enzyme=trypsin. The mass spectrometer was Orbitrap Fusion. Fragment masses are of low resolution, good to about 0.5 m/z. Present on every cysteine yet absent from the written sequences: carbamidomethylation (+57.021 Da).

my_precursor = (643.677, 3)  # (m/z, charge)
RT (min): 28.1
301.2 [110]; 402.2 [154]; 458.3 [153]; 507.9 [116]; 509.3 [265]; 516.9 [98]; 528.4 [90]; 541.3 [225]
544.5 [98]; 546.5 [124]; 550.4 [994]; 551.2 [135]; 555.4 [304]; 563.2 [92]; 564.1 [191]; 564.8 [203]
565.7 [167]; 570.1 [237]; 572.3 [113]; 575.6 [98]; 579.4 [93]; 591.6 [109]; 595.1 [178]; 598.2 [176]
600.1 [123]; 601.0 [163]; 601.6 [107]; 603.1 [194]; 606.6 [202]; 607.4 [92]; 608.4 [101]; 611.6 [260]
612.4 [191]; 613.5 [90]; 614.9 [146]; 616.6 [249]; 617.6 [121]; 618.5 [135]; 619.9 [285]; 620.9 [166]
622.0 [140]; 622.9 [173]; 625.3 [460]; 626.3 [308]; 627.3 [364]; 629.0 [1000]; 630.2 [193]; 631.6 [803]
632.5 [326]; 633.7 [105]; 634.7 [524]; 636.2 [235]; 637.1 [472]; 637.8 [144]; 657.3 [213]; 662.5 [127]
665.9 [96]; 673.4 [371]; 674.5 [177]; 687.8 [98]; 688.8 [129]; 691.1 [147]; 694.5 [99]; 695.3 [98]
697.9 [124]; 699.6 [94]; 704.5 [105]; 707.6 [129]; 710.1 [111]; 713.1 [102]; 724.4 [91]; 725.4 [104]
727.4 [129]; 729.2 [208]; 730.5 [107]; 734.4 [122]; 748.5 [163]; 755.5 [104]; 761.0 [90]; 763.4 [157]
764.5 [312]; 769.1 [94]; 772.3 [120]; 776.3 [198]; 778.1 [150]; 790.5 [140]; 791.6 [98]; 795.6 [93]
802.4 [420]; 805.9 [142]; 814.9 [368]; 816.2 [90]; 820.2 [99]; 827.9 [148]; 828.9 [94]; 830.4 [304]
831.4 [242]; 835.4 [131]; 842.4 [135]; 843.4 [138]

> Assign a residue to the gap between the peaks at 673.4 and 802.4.
The spacing comes out at 129.0. That corresponds to glutamate (E), residue mass 129.0.

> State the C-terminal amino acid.
It is lysine (K).

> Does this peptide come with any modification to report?
No modifications to list.

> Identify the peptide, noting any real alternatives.
GSKVDIETPSLEGTLTGPK 99%

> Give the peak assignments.
  301.2 y3
  402.2 y4
  458.3 y9^2
  507.9 b10^2
  550.4 y11^2
  601.0 y12^2
  629.0 b12^2
  673.4 y7
  674.5 y7+i
  764.5 b15^2
  802.4 y8
  814.9 b16^2
  830.4 b8

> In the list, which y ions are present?
y3, y4, y7, y8, y9, y11 and y12.